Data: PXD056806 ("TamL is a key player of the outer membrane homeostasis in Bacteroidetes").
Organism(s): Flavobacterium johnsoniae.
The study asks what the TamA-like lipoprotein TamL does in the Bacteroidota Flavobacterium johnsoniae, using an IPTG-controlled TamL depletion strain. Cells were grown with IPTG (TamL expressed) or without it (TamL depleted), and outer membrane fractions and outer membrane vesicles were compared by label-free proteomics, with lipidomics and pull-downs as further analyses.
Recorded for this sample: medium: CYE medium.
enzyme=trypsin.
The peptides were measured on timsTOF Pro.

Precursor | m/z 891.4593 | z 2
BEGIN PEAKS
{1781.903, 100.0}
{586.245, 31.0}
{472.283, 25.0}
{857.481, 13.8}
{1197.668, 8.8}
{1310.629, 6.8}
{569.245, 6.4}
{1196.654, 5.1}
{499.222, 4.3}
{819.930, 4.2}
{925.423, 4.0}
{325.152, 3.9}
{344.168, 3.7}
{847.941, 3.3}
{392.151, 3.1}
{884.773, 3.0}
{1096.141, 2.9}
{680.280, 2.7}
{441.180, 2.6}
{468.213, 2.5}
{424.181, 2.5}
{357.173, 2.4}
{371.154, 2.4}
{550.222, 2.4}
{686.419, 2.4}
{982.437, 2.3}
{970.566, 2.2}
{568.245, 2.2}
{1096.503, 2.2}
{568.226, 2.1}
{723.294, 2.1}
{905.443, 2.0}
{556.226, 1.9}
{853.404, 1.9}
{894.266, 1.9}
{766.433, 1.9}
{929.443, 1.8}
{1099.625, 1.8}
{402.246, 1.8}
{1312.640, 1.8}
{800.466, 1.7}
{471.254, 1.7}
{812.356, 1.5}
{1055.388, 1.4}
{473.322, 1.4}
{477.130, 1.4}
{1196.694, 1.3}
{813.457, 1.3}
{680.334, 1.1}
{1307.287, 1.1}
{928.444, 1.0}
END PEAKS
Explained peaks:
ion	m/z
y4	472.283
y6 +TL	686.419
y7 +N	800.466
y8 +G	857.481
y9 +I	970.566
y10 +E	1099.625
y11 +P	1196.654
y16++	847.941
b4	371.154
b6 +SQ	586.245
b8 +PE	812.356
b9 +I	925.423
b10 +G	982.437
b11 +N	1096.503
b13 +TL	1310.629
b6-H2O	568.245
precursor	1781.903
Peptide: SGPESQPEIGNTLPLSR (confidence 0.99)
Monoisotopic mass: 1780.8955 Da
Explained intensity: 71%
Bond coverage: 9 of 16
Source protein: Large ribosomal subunit protein uL2 (rplB, A5FMZ7)
Residues: 118-134
Species: Flavobacterium johnsoniae
Residues the ladder does not order: G2-E4, S5-Q6, T12-L13, P14-R17